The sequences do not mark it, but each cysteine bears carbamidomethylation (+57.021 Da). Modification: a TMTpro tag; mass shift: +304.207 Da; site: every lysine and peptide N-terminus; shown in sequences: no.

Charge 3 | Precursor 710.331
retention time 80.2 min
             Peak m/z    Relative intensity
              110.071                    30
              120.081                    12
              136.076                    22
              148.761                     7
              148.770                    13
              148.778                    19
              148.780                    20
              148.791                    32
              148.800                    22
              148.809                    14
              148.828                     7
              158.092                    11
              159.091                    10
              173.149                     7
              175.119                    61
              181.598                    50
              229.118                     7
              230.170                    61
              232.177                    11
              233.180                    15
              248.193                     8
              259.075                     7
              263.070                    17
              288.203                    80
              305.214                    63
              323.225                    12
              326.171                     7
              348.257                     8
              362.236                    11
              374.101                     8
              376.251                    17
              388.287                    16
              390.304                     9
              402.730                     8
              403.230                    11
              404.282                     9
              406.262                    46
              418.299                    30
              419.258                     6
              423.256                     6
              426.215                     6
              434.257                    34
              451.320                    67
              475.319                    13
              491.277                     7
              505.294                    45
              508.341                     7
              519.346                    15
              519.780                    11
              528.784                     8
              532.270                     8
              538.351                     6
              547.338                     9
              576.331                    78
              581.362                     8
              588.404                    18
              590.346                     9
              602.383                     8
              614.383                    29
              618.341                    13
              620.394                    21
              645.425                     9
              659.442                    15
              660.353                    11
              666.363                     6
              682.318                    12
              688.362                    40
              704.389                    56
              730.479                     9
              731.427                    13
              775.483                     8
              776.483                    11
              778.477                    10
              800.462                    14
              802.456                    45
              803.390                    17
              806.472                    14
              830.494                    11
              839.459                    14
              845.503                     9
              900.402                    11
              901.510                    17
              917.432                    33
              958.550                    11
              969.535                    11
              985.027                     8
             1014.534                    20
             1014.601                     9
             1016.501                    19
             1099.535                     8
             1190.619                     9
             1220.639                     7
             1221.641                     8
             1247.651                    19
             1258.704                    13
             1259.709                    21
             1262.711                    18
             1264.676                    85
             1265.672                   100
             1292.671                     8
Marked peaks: 175.119 is y1, 288.203 is y2, 403.230 is y3, 532.270 is y4, 688.362 is y6, 803.390 is y7, 917.432 is y8, 1016.501 is y9, 434.257 is b1, 505.294 is b2, 576.331 is b3, 704.389 is b4, 158.092 is y1-NH3, 900.402 is y8-NH3, 1099.535 is y10-CH4SO, 406.262 is a1, 305.214 is whole tag
Peptide candidates:
1. EAAQM[Oxidation]DM[Oxidation]VNDGVEDLR (prob. 99%)
Modifications: oxidation on M5 and oxidation on M7; Theoretical neutral mass: 2127.9737 Da; From protein: Glutathione S-transferase P 1 (Gstp1, P19157); Location: 86-101; Species: Mus musculus; Stretches of unproven order: M5-M7, G11-V12

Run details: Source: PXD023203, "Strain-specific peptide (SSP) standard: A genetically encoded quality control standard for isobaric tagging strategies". Sample: Mus musculus. Sample conditions: material: liver; mixed channels: liver from 8 mouse strains (129S1/SvImJ, A/J, C57BL/6J, CAST/EiJ, NOD/ShiLtJ, NZO/HlLtJ, PWK/PhJ, WSB/EiJ). The proteins were cleaved with trypsin. Setup: Orbitrap Eclipse, HCD.